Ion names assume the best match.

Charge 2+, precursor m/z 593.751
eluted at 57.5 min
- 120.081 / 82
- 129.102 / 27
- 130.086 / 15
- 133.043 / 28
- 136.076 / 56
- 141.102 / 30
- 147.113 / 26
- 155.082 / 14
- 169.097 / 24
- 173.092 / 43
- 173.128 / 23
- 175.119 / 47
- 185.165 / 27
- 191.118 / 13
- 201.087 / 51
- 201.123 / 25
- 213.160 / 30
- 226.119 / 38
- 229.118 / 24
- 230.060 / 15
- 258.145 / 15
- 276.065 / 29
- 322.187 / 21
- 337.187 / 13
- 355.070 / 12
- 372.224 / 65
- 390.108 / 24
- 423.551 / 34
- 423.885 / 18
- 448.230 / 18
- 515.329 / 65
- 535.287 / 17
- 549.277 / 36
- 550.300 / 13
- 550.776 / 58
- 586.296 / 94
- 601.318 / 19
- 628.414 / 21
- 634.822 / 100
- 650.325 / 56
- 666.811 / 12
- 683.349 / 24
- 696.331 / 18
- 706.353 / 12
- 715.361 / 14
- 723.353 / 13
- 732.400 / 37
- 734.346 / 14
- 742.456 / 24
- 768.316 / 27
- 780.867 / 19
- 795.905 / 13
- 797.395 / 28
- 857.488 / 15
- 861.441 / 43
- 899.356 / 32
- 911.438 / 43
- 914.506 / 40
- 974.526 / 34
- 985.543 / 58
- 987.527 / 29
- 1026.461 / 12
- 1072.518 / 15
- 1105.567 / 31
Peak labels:
Imm-F: 120.081
a1: 133.043
y1: 175.119
b2: 276.065
b3: 390.108
y3: 448.230
y4: 549.277
y5: 650.325
y6: 797.395
y7: 911.438
y8: 1026.461
Leading candidate: C[Carbamidomethyl]DNFTTSWR
Confidence: 99%
Mods: carbamidomethylation on C1
Chemical formula: C50H71N15O17S
Intensity explained: 20%
Protein: Plectin (Plec, Q9QXS1)
Residues: 328-336
Protein's organism: Mus musculus
Residues the ladder does not order: S7-W8
Likely interfering peptide: AEAGDNLGALVR, 2+, precursor 593.31. Ions: b2 201.087, y5 515.329, y6 628.414, y7 742.456, y8 857.488, y9 914.506, y10 985.543

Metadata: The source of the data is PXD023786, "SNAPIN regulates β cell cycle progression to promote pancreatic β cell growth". The sample was sourced from Mus musculus. Recorded for this sample: strain: Min6; material: pancreatic beta cell line cells; treatment: anti-Flag pull-down; extract: Flag immunoprecipitation eluate. Cleavage enzyme: trypsin. Fragmentation was carried out by HCD, with Orbitrap Fusion Lumos as the instrument.